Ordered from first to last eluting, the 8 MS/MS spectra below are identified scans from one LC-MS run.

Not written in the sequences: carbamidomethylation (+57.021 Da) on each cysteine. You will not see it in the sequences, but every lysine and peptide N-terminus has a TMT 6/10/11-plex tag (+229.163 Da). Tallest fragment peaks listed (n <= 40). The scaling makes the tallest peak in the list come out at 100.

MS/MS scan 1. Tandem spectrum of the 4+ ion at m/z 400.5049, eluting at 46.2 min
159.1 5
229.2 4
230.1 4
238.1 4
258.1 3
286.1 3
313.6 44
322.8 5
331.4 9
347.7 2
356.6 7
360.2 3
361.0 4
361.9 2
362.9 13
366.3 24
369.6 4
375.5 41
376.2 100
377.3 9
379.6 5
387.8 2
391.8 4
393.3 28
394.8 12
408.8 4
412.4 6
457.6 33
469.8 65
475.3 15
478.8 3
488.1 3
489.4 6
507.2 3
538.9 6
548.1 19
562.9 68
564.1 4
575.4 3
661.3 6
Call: KHVDWVK - 99%
Calculated mass: 1597.9913 Da
Precursor error: -0.5 ppm
Cleavages seen: 4 of 6
Identified fragments:
376.2  y1+
562.9  b5++
469.8  b4++
313.6  b4+++
375.5  b5+++
475.3  y2+
362.9  b2++
377.3  y1+ 13C
331.4  y3++
661.3  y3+
159.1  immonium W

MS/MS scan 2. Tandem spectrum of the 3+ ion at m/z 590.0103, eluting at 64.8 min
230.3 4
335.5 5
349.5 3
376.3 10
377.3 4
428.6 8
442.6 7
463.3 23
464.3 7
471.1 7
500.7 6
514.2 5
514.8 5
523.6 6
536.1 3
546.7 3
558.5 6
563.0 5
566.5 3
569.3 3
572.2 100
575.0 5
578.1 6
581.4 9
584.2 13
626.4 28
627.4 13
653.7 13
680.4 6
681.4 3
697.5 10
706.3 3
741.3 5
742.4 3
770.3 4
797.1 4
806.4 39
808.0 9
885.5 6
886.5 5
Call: RVVLWGSDYSK - 99%
Calculated mass: 1767.0085 Da
Precursor error: +0.3 ppm
Cleavages seen: 6 of 10
Identified fragments:
572.2  b8++
626.4  y3+
463.3  y2+
627.4  y3+ 13C
653.7  b9++
376.3  y1+
697.5  b4+
464.3  y2+ 13C
885.5  y6+
680.4  b4-NH3+
514.2  b7++
741.3  y4+
886.5  y6+ 13C
377.3  y1+ 13C
681.4  b4-NH3+ 13C
742.4  y4+ 13C
566.5  b3-H2O+

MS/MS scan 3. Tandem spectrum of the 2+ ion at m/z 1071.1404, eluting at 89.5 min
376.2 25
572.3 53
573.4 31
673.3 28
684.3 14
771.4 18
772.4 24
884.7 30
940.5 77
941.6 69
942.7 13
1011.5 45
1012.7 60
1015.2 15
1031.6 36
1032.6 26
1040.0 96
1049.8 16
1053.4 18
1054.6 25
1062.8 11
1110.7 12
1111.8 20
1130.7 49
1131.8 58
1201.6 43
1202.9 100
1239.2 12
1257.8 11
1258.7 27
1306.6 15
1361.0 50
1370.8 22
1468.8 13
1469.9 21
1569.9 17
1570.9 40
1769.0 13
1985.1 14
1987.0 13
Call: GSPVNSLFVAPAVTPVK - 99%
Calculated mass: 2140.2662 Da
Precursor error: +0.0 ppm
Cleavages seen: 11 of 16
Identified fragments:
940.5  y7+
572.3  y3+
1130.7  b9+
1011.5  y8+
1201.6  b10+
1031.6  b8+
884.7  y15++
673.3  y4+
1032.6  b8+ 13C
376.2  y1+
772.4  y5+
1370.8  y11+
771.4  b6+
1569.9  b14+
684.3  b5+
1468.8  b13+
1110.7  y9+
1257.8  y10+

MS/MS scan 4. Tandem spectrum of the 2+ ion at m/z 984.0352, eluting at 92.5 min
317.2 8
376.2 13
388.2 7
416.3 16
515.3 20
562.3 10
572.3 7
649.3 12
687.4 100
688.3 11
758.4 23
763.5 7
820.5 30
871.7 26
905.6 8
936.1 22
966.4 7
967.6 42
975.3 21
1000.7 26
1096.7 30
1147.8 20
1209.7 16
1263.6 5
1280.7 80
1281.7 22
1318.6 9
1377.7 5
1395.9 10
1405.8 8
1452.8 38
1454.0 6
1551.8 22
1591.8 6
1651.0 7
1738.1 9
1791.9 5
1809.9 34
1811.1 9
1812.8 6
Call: SVVGDALEFGNSWK - 99%
Calculated mass: 1966.0566 Da
Precursor error: -0.4 ppm
Cleavages seen: 13 of 13
Identified fragments:
687.4  b5+
1280.7  y9+
967.6  y6+
1452.8  y11+
820.5  y5+
1096.7  y7+
871.7  b7+
1000.7  b8+
758.4  b6+
1281.7  y9+ 13C
1551.8  y12+
975.3  precursor-H2O++
515.3  b3+
1147.8  b9+
1209.7  y8+
416.3  b2+
376.2  y1+
649.3  y3+
688.3  b5+ 13C
562.3  y2+
1395.9  y10+
1318.6  b11+
1405.8  b12+
317.2  b1+
572.3  b4+
763.5  y4+
388.2  a2+
1651.0  y13+
1454.0  y11+ 13C
1591.8  b13+
1263.6  y9-NH3+

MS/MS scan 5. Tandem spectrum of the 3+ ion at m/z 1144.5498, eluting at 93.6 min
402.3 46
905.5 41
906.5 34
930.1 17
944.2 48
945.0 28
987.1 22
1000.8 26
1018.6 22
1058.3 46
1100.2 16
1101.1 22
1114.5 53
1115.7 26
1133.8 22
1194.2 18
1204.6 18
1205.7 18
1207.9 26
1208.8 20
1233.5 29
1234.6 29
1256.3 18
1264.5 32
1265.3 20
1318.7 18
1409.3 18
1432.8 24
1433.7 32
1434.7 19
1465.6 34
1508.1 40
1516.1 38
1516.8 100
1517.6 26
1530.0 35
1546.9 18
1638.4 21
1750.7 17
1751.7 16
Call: GDPTMSWNDINCEHLNNWICQIQK - 90%
Calculated mass: 3430.6262 Da
Precursor error: +0.4 ppm
Cleavages seen: 7 of 23
Identified fragments:
1114.5  b17++
944.2  b14++
402.3  b2+
905.5  y5+
1516.1  y22++
1264.5  b19++
1233.5  b9+
1000.8  b15++
1207.9  b18++
1432.8  y9+
1018.6  y6+
1205.7  y17-H2O++
1204.6  y7+
1318.7  y8+ or a10+
1100.2  y15++

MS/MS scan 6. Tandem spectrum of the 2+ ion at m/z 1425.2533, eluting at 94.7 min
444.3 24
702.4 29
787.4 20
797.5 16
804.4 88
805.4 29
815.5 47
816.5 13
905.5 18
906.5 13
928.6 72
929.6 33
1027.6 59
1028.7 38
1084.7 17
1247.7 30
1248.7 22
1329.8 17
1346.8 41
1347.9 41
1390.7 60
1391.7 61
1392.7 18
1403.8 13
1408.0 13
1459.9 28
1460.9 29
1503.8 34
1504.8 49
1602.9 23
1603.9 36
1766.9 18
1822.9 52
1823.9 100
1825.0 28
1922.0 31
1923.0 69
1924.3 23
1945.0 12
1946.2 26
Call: VDGNSLIVGYVIGTQQATPGPAYSGR - 90%
Calculated mass: 2848.4922 Da
Precursor error: -0.1 ppm
Cleavages seen: 11 of 25
Identified fragments:
804.4  y8+
928.6  b7+
1391.7  y14+ 13C
1390.7  y14+
1027.6  b8+
1822.9  y18+
815.5  b6+
1346.8  b11+
1347.9  b11+ 13C
1028.7  b8+ 13C
1503.8  y15+
929.6  b7+ 13C
1922.0  y19+
1247.7  b10+
805.4  y8+ 13C
1460.9  b12+ 13C
702.4  b5+
1459.9  b12+
444.3  b2+
1602.9  y16+
1248.7  b10+ 13C
787.4  y8-NH3+ or a6+
905.5  y9+
1084.7  b9+
1329.8  b11-NH3+
797.5  b6-H2O+
816.5  b6+ 13C
906.5  y9+ 13C
1945.0  b17+

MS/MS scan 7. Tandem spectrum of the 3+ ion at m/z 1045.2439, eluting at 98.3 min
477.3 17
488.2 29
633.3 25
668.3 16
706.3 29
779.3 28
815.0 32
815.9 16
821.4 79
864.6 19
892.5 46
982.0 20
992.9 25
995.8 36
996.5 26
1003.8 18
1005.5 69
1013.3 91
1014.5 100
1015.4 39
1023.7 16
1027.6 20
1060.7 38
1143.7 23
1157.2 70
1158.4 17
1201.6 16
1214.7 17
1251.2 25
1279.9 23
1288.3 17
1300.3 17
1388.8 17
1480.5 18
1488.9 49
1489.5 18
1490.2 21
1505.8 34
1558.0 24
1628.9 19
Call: EEAFDAICQLVAGKEPANVGVTK - 99%
Calculated mass: 3132.7098 Da
Precursor error: +0.0 ppm
Cleavages seen: 14 of 22
Identified fragments:
1014.5  y8+
821.4  b5+
1157.2  y18++
1005.5  b7+
892.5  b6+
1015.4  y8+ 13C
1060.7  b15++
995.8  b14++
1505.8  b11+
815.0  y12++
488.2  b2+
706.3  b4+
779.3  y11++
633.3  y4+
1251.2  b19++
1558.0  y11+
1143.7  y9+
1628.9  y12+
864.6  y13++
1214.7  y19++
1288.3  y20++
477.3  y2+
1201.6  b18++

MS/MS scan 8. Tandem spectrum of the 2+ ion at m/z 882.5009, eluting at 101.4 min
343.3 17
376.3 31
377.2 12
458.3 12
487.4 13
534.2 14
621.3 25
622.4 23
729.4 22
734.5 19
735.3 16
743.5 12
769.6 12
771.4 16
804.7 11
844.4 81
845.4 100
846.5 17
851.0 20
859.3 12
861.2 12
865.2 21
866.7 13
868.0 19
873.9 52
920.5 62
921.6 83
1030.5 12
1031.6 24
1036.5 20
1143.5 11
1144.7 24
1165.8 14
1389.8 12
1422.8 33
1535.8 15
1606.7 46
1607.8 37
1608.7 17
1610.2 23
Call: IGSLEDWLSSAK - 99%
Calculated mass: 1762.9871 Da
Precursor error: +0.1 ppm
Cleavages seen: 8 of 11
Identified fragments:
844.4  b6+
920.5  y6+
376.3  y1+
621.3  y4+
729.4  b5+
734.5  y5+
343.3  b1+
534.2  y3+
487.4  b3+
1030.5  b7+
1143.5  b8+

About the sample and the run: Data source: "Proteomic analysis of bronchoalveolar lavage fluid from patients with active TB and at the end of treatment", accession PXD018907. Organism(s): Homo sapiens. Sample details: material: bronchoalveolar lavage fluid supernatant; mixed groups: active TB pretreatment and end of treatment in one TMT set; extract: albumin and IgG depleted, C18 StageTip fractionated peptides; fraction: fraction 8. The protease used was trypsin. Data were collected with CID fragmentation on Orbitrap Fusion Lumos. Fragment tolerance: 0.5 m/z.